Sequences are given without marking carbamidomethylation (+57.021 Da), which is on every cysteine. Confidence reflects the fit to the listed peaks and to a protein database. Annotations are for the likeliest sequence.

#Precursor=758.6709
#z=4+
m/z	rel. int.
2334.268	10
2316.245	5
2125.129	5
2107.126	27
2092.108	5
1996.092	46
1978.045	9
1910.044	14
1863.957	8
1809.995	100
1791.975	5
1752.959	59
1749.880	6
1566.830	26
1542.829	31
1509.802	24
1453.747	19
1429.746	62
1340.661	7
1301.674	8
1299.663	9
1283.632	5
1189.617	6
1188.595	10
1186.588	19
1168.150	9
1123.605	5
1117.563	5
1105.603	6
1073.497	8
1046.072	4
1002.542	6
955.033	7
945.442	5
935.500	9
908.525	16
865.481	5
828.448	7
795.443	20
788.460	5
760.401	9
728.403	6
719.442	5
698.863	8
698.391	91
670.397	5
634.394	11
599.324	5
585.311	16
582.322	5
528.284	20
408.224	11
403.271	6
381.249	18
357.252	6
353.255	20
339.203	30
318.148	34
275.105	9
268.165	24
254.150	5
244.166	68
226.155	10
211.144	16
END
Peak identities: 211.144 internal-PL, 226.155 y2-H2O, 244.166 y2, 254.150 b3-CH4SO, 268.165 internal-PLG, 318.148 b3, 339.203 internal-PLQ, 357.252 y3, 381.249 internal-PLGL, 528.284 b5, 582.322 internal-PLQSVG, 585.311 b6, 634.394 b7-CH4SO, 670.397 a7, 698.391 b7, 795.443 b8, 828.448 y15 2+, 865.481 y7, 908.525 b9, 955.033 y18 2+, 1002.542 y8, 1105.603 b11-H2O, 1117.563 y9, 1123.605 b11, 1188.595 y10, 1301.674 y11, 1429.746 y13, 1542.829 y14, 1752.959 y16, 1791.975 y17-H2O, 1809.995 y17, 1978.045 y19-H2O, 1996.092 y19, 2107.126 y20-NH3, 2316.245 y22-H2O, 2334.268 y22
Matches: {"AVM[+15.9949]PLGLPLQSVGPLIGALADHHEELIPK": "almost certain, 99%"}
Elemental formula: C138H227N35O39S
Calculated mass: 3030.6576 Da
Share of listed intensity explained: 75%
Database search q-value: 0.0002
Neutral mass: 3030.654 Da

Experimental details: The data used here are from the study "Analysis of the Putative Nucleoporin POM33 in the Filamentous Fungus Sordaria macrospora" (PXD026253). The analysed material came from Sordaria macrospora. The sample: material: mycelium; medium: biomalt maize medium (BMM), liquid; time: 3 days growth; extract: anti-TagRFP-T pulldown, in-gel tryptic digest. The digest was prepared with trypsin. Mass spectrometer used: Q Exactive HF. Fragment m/z values are singly charged equivalents where a charge could be assigned, and as recorded otherwise.